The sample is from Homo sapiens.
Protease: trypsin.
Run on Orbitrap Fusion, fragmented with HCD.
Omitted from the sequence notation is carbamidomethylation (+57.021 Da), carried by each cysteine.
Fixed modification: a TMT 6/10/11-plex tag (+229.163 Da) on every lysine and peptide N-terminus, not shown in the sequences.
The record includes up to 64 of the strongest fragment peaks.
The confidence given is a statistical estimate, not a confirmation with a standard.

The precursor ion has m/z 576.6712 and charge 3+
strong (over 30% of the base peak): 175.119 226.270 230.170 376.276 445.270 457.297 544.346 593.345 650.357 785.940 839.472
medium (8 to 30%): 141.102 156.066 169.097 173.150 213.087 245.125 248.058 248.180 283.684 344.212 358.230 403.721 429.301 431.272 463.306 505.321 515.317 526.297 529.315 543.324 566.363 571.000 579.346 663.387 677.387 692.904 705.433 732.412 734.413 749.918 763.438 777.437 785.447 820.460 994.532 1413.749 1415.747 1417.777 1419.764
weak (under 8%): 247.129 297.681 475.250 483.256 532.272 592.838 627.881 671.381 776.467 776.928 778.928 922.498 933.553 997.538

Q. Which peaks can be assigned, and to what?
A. 175.119 = y1; 230.170 = intact tag; 245.125 = y2-NH3; 344.212 = b1; 445.270 = b4^2; 475.250 = b2; 526.297 = y5-NH3; 529.315 = b6^2; 532.272 = b3; 543.324 = y5; 571.000 = parent-NH3^3; 593.345 = b7^2; 671.381 = y6; 677.387 = b9^2; 692.904 = y11^2; 777.437 = b11^2; 839.472 = y8

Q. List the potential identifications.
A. NMGKPAQPALSR 0.99

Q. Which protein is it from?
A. RNA cytidine acetyltransferase (NAT10, Q9H0A0), residues 799 to 810.